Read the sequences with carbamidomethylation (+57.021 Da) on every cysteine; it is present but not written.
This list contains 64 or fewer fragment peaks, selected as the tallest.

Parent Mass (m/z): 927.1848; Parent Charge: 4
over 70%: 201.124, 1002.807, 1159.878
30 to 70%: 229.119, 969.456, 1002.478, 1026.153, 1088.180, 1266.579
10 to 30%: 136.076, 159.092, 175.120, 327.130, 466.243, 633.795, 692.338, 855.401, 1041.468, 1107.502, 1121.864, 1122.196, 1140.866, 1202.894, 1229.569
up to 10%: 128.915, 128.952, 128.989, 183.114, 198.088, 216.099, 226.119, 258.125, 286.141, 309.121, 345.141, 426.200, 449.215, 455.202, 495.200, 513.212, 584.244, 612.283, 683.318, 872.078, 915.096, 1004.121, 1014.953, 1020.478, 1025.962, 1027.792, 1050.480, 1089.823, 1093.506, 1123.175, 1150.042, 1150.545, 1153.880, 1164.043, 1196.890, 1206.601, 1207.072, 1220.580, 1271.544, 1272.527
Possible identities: unknown
Observed mass: 3704.710 Da

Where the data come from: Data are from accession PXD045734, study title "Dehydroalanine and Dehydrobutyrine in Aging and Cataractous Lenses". Species: Homo sapiens. Recorded for this sample: material: lens fiber cells; extract: urea-insoluble fraction. Proteins were digested with trypsin. Peptides were fragmented with HCD and the spectra were recorded on Q Exactive.